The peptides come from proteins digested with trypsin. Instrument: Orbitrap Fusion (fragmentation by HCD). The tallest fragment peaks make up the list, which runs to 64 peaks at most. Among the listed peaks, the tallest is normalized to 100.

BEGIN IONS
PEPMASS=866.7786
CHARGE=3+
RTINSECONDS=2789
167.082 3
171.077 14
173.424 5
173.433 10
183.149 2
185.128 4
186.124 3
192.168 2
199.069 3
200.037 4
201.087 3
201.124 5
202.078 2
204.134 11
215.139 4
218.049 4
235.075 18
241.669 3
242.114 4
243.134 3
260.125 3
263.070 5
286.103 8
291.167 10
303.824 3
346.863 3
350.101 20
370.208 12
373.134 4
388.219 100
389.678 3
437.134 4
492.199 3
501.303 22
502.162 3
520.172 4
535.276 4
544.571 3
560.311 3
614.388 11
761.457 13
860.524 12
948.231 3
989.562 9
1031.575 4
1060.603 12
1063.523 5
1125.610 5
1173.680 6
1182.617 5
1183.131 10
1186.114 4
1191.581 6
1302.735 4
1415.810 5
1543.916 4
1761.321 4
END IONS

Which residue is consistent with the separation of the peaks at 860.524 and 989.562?
A gap of 129.038 fits glutamate (E), residue mass 129.043.

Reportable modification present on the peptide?
Yes, it is modified: oxidation on M2.

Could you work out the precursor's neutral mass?
It comes to 2597.314 Da, via (m/z − 1.00728) × 3.

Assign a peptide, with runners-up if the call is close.
SM(+15.99)DSTSLTSEKLELAEVFLLPSGK
Probability: 0.99

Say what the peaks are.
y2 204.13 | y3 291.17 | y4 388.22 | y5 501.30 | y6 614.39 | y7 761.46 | y8 860.52 | y9 989.56 | y10 1060.60 | y11 1173.68 | y12 1302.74 | y13 1415.81 | y14 1543.92 | b2 235.08 | b3 350.10 | b4 437.13 | y2-H2O 186.12 | y4-H2O 370.21 | b2-CH4SO 171.08 | b3-CH4SO 286.10 | b4-CH4SO 373.13 | b5-H2O 520.17 | int LA 185.13 | int AE 201.09 | int SL 201.12 | int LT 215.14 | int PSG 242.11 | int LE 243.13 | int M(+15.99)D 263.07

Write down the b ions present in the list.
b2, b3 and b4.

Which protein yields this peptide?
Proteasome subunit alpha type (PAC1, I6U5E4, Beta vulgaris), residues 199 to 222.